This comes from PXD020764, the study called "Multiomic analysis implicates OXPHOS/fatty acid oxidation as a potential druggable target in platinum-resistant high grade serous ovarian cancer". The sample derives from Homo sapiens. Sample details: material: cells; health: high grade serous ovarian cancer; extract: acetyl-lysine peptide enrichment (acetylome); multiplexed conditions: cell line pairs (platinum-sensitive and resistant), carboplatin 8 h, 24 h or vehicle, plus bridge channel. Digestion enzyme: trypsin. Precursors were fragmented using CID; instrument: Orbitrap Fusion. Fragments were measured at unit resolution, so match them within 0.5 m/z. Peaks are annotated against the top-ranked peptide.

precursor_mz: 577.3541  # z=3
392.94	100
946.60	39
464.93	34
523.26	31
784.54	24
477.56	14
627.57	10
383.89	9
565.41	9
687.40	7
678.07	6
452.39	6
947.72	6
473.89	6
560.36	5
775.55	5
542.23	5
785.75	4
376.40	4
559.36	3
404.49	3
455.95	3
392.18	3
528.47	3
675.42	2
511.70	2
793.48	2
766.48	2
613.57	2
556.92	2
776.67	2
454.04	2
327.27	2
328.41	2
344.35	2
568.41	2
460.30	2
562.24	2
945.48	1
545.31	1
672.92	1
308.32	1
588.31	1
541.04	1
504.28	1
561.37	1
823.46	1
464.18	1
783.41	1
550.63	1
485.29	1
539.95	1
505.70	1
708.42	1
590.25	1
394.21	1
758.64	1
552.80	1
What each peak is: 376.40 y1; 687.40 y4; 784.54 y5; 392.94 y5++; 528.47 y7++; 675.42 b5; 946.60 b7; 473.89 b7++; 627.57 b10++; 678.07 b11++; 766.48 y5-H2O; 383.89 y5-H2O++; 464.93 b7-H2O++; 477.56 y2 or y6++; 947.72 b7 iso1
Suggested sequence: (tmt)-GTSISTK(ac)PPLTK(tmt) 0.99
Molecular formula: C72[13C]8H138N16[15N]2O23; Calculated mass: 1729.0391 Da; Intensity explained: 68%; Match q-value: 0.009; Organism: Homo sapiens